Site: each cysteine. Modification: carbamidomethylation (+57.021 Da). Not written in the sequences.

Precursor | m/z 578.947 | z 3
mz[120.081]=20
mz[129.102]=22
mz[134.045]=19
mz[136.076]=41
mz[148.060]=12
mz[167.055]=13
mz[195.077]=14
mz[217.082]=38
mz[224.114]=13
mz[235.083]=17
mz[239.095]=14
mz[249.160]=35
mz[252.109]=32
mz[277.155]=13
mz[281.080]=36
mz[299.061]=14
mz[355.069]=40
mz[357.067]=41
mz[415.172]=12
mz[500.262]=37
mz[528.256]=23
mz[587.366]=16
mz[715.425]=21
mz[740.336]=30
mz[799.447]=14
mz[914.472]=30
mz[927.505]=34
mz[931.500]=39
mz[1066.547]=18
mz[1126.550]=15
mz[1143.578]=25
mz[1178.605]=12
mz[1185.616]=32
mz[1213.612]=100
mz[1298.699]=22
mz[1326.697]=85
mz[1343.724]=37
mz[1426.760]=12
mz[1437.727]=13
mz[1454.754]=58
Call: LYNHPDVRAFLQM(ox)D (0.99)
Calculated mass: 1733.8195 Da
Backbone bonds with an ion: 8 of 13
Neutral mass: 1733.819 Da
Specificity: one end was not made by the enzyme
Residues whose order the peaks leave open: L1-Y2, N3-H4, P5-D6, V7-A9
Marked peaks:
mz[120.081]=20 (F immonium)
mz[129.102]=22 (n/a)
mz[134.045]=19 (y1)
mz[136.076]=41 (Y immonium)
mz[148.060]=12 (n/a)
mz[167.055]=13 (n/a)
mz[195.077]=14 (n/a)
mz[217.082]=38 (y2-CH4SO)
mz[224.114]=13 (int NH-CO)
mz[235.083]=17 (n/a)
mz[239.095]=14 (n/a)
mz[249.160]=35 (a2)
mz[252.109]=32 (int NH)
mz[277.155]=13 (b2)
mz[281.080]=36 (y2)
mz[299.061]=14 (n/a)
mz[355.069]=40 (n/a)
mz[357.067]=41 (n/a)
mz[415.172]=12 (int YNH)
mz[500.262]=37 (a4)
mz[528.256]=23 (b4)
mz[587.366]=16 (n/a)
mz[715.425]=21 (n/a)
mz[740.336]=30 (b6)
mz[799.447]=14 (n/a)
mz[914.472]=30 (n/a)
mz[927.505]=34 (n/a)
mz[931.500]=39 (y8-CH4SO)
mz[1066.547]=18 (b9)
mz[1126.550]=15 (n/a)
mz[1143.578]=25 (y10-CH4SO)
mz[1178.605]=12 (n/a)
mz[1185.616]=32 (a10)
mz[1213.612]=100 (b10)
mz[1298.699]=22 (a11)
mz[1326.697]=85 (b11)
mz[1343.724]=37 (n/a)
mz[1426.760]=12 (a12)
mz[1437.727]=13 (b12-NH3)
mz[1454.754]=58 (b12)

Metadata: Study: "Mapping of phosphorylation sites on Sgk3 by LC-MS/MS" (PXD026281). Taxon: Homo sapiens. The proteins underwent Glu-C digestion. Measurements were performed with Q Exactive as the instrument. Processing: isotope clusters collapsed and converted to charge 1; other peaks left as measured.